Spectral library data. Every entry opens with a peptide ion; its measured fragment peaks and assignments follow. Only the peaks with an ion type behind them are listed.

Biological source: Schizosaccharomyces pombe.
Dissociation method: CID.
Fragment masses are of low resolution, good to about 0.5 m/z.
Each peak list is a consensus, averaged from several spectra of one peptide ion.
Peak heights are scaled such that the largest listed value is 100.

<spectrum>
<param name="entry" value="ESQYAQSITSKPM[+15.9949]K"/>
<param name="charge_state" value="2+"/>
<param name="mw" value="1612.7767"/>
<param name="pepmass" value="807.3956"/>
<productMz>327.10 391.20 490.20 519.20 561.30 579.40 606.40 707.40 743.20 820.40 907.30 1018.60 1035.50 1036.60 1106.50 1107.40 1269.50</productMz>
<y>49.5 61.3 41.7 17.8 48.6 17.4 29.2 100.0 53.7 21.7 80.7 38.1 44.4 20.5 52.7 20.0 23.8</y>
<assignment>"b3-H2O" "y3" "b4-H2O" "y4" "b5-H2O" "b5" "y5" "y6 or b6" "y13++" "y7" "b8 or y8" "y9-NH3" "y9" "y9 isotope" "y10" "y10 isotope" "y11"</assignment>
</spectrum>
Certainty: 99%

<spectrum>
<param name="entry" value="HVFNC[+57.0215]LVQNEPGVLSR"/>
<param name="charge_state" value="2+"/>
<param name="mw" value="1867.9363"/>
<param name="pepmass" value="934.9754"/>
<productMz>366.30 375.30 628.40 629.50 658.30 757.60 758.50 771.40 772.60 842.40 870.40 871.50 872.50 926.10 981.40 982.50 983.50 998.50 999.50 1000.50 1098.50 1099.60 1112.40 1113.60 1211.70 1212.70 1224.50 1225.40 1241.50 1242.60 1371.60 1372.70 1477.60 1485.70 1486.70 1494.70 1495.70 1607.80 1608.70 1615.80 1632.70 1633.80 1695.00 1696.00</productMz>
<y>8.4 10.7 100.0 23.0 4.9 15.6 6.5 15.6 5.1 5.5 34.0 40.7 11.7 22.4 13.5 16.2 5.9 18.1 42.0 14.5 23.5 10.9 12.9 8.2 10.8 6.2 15.0 6.7 62.4 30.1 9.2 6.0 5.4 15.2 9.6 18.3 11.7 11.1 9.1 8.3 56.5 32.5 6.0 5.2</y>
<assignment>"b3-H2O" "y3" "y6" "y6 isotope" "b5" "y7" "y7 isotope" "b6" "b6 isotope" "a7" "b7" "y8" "y8 isotope" "prec-H2O++" "b8-NH3 or y9-H2O" "y9-NH3" "y9-NH3 isotope" "b8" "y9" "y9 isotope" "y10" "y10 isotope" "b9" "b9 isotope" "y11" "y11 isotope" "b10-NH3" "b10-NH3 isotope" "b10" "b10 isotope" "y12" "y12 isotope" "b13-NH3" "y13" "y13 isotope" "b13" "b13 isotope" "b14" "b14 isotope" "y14-NH3" "y14" "y14 isotope" "b15" "b15 isotope"</assignment>
</spectrum>
Certainty: 99%

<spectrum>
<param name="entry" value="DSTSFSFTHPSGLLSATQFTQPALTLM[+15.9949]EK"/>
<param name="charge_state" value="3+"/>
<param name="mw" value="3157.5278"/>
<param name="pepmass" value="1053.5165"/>
<productMz>423.30 536.40 637.40 638.30 750.50 860.00 900.50 918.50 919.50 932.90 997.60 1006.50 1010.50 1028.60 1112.20 1121.30 1147.60 1148.50 1194.50 1205.40 1252.90 1261.90 1294.60 1295.60 1311.10 1312.00 1359.90 1364.60 1368.90 1442.10 1477.70 1478.60 1635.80</productMz>
<y>6.2 5.5 22.6 5.1 6.4 4.8 4.5 100.0 25.6 12.3 13.6 26.2 5.2 5.2 53.9 88.5 20.2 7.5 4.7 10.0 19.3 54.6 17.0 6.2 7.9 11.5 14.7 4.0 22.3 7.5 8.8 5.3 4.9</y>
<assignment>"y3" "y4" "y5" "y5 isotope" "y6" "b17-H2O++" "y8-H2O" "y8" "y8 isotope" "b18++" "b19-H2O++" "b19++" "b9" "y9-H2O" "b21-H2O++" "b21++" "y10" "y10 isotope" "b11" "b23++" "b24-H2O++" "b24++" "y11" "y11 isotope" "y24++" "b25++" "b26-H2O++" "b13" "b26++" "b27++" "b14" "b14 isotope" "b16"</assignment>
</spectrum>
Certainty: 99%